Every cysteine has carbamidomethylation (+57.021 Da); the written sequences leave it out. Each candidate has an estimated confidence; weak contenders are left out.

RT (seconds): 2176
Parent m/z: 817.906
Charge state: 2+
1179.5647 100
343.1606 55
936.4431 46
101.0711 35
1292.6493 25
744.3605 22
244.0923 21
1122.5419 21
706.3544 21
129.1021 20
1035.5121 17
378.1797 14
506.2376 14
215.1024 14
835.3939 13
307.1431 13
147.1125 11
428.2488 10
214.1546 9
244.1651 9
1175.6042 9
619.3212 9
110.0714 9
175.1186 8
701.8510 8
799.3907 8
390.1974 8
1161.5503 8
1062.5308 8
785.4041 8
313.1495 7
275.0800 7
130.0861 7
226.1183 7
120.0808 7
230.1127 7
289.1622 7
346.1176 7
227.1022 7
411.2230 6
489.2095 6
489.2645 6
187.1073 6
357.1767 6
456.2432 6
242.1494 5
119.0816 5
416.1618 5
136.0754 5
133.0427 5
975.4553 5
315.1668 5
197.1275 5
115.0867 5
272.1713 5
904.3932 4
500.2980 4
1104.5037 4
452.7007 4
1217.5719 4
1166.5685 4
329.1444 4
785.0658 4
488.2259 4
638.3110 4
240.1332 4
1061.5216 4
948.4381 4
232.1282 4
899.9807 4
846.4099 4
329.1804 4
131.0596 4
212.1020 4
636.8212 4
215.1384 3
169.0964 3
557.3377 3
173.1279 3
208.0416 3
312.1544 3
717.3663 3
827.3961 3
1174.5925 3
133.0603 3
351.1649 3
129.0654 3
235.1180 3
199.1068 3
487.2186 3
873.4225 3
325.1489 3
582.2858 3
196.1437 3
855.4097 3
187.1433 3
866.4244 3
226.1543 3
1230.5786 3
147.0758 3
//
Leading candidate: VN(+0.98)QIGSVTESIQACK
Confidence in the match: 50%
Next best: VN(+0.98)QIGSVTESLQACK (prob. 50%)
The I/L forms fit the peaks equally well.
Neutral mass: 1633.797 Da
Assigned peaks for the first candidate:
- imm(Q), 101.0711
- y(1)-H2O, 129.1021
- y(1)-NH3, 130.0861
- imm(C(cam)), 133.0427
- y(1), 147.1125
- a(2), 187.1073
- internal QI-CO, 214.1546
- b(2), 215.1024
- internal QI, 242.1494
- internal N(+0.98)Q, 244.0923
- y(2), 307.1431
- a(3), 315.1668
- b(3)-H2O, 325.1489
- internal SIQ, 329.1804
- b(3), 343.1606
- internal N(+0.98)QI, 357.1767
- y(3), 378.1797
- a(4), 428.2488
- b(4), 456.2432
- y(4)-H2O, 488.2259
- y(4)-NH3, 489.2095
- y(4), 506.2376
- b(6)-H2O, 582.2858
- y(5), 619.3212
- y(12)-NH3(2+), 638.3110
- y(13)-H2O(2+), 701.8510
- y(6), 706.3544
- y(7), 835.3939
- y(8), 936.4431
- y(9), 1035.5121
- y(10), 1122.5419
- y(11)-H2O, 1161.5503
- y(11), 1179.5647
- y(12), 1292.6493

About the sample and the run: The sample comes from Homo sapiens. Conditions of this sample: material: right atrium biopsy; clinical group: mitral valve regurgitation; fraction: 11. The enzyme used for digestion was trypsin. Precursors were fragmented using HCD; instrument: Q Exactive.